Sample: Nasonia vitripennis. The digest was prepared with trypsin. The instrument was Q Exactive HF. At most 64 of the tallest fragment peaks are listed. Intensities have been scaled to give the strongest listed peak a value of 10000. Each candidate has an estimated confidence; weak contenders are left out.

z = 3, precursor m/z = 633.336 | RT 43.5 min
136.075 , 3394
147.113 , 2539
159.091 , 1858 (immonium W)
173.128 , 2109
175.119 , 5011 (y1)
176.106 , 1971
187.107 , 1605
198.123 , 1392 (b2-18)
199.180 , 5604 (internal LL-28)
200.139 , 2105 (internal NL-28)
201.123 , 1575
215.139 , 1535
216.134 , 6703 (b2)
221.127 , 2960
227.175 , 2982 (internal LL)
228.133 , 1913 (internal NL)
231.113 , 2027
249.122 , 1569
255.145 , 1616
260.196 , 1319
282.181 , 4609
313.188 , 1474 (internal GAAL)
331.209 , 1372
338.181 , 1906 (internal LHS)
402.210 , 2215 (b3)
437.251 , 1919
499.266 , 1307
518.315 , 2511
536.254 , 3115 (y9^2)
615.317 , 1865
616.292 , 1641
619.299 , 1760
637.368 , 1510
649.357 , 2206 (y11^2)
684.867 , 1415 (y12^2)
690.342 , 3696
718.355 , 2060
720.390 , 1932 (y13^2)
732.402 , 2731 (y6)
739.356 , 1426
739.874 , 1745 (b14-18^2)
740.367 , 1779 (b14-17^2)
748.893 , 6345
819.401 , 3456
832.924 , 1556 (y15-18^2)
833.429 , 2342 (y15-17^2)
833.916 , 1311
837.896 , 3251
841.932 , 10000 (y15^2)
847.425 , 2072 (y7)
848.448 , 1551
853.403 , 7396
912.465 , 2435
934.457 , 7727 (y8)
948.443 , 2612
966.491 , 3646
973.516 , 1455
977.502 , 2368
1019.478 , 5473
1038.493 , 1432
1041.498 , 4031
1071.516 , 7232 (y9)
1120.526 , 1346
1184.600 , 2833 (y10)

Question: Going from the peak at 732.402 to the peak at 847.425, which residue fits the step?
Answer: Gap 115.023: aspartate (D), residue mass 115.027.

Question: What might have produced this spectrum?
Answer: SKWGAALLHSDQTTNLR
Estimated confidence: high, 99%
Other candidates: none in contention
Likely co-fragmented peptide: FTAETAEAWNK (2+), giving y1 147.113 | b2 249.122 | y6 718.355 | y7 819.401 | y8 948.443 | y9 1019.478 | y10 1120.526